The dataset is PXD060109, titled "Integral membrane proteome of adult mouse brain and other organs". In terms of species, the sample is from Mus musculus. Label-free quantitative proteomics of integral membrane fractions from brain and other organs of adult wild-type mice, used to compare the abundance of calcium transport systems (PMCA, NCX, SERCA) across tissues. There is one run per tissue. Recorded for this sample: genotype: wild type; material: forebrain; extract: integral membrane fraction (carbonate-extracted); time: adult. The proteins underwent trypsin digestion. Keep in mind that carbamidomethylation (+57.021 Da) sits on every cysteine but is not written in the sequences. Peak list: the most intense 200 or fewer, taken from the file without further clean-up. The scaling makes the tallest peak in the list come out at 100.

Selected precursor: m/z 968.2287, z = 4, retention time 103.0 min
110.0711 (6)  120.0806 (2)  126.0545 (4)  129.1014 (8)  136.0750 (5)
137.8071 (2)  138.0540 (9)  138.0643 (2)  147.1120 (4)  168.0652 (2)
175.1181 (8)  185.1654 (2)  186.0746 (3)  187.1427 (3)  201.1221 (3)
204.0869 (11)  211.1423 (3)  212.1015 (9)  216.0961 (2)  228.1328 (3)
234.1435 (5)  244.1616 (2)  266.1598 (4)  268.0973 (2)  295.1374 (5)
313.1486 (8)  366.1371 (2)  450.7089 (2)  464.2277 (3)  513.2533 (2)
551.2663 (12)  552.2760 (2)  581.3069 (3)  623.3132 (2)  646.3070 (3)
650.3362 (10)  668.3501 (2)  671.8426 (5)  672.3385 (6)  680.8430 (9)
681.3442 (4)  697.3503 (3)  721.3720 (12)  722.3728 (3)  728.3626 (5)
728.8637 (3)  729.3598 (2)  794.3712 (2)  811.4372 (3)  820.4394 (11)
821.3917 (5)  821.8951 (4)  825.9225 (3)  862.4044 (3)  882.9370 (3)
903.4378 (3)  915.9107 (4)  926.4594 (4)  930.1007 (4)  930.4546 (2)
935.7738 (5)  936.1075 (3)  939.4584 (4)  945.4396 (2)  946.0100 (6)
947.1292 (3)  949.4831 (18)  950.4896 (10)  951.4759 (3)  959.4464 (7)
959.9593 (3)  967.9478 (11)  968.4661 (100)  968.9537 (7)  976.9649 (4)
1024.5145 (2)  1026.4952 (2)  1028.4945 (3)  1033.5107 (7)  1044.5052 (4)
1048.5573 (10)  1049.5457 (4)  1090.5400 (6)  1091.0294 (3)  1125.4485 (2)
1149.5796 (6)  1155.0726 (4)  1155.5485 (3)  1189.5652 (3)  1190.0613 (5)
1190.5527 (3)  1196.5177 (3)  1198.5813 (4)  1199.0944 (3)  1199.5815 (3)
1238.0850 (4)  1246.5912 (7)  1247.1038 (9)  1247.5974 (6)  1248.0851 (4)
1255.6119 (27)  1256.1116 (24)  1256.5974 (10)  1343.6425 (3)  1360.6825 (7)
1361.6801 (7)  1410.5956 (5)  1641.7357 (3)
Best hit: HKDSLSNYVFQGQHPLTLNESNPNTVEVAVSTESK
Confidence: confident, 99%
Next best: nothing close
Chemical formula: C167H261N47O59; Precursor error: -0.3 ppm; Cleavages seen: 22 of 34; Protein match: Glutamate receptor ionotropic, NMDA 2A (Grin2a, P35436); Taxon: Mus musculus
Peak annotations:
imm. H	110.0711
imm. F	120.0806
y1-18	129.1014
imm. Y	136.0750
y1	147.1120
int(SL)	201.1221
int(PL)	211.1423
int(NP)	212.1015
int(NT)	216.0961
int(LN)	228.1328
y2	234.1435
b2	266.1598
int(PNT-18)	295.1374
int(PNT)	313.1486
y4	464.2277
y5	551.2663
b5	581.3069
y12-18^2+	623.3132
y6	650.3362
y13-18^2+	671.8426
y13-17^2+	672.3385
y13^2+	680.8430
y13^2+ iso1	681.3442
y7	721.3720
y7 iso1	722.3728
y8	820.4394
b14^2+	821.3917
b14^2+ iso1	821.8951
b16^2+	926.4594
b8	945.4396
y9	949.4831
y9 iso1	950.4896
b17^2+	976.9649
b18-18^2+	1024.5145
b9-18	1026.4952
b18^2+	1033.5107
b9	1044.5052
y10	1048.5573
b19^2+	1090.5400
y11	1149.5796
b20^2+	1155.0726
b21-18^2+	1189.5652
b21-18^2+ iso1	1190.0613
b21-18^2+ iso2	1190.5527
b21^2+	1198.5813
b22-18^2+	1246.5912
b22-18^2+ iso1	1247.1038
b22-18^2+ iso2	1247.5974
b22^2+	1255.6119
b22^2+ iso1	1256.1116
y13-17	1343.6425
y13	1360.6825
y13 iso1	1361.6801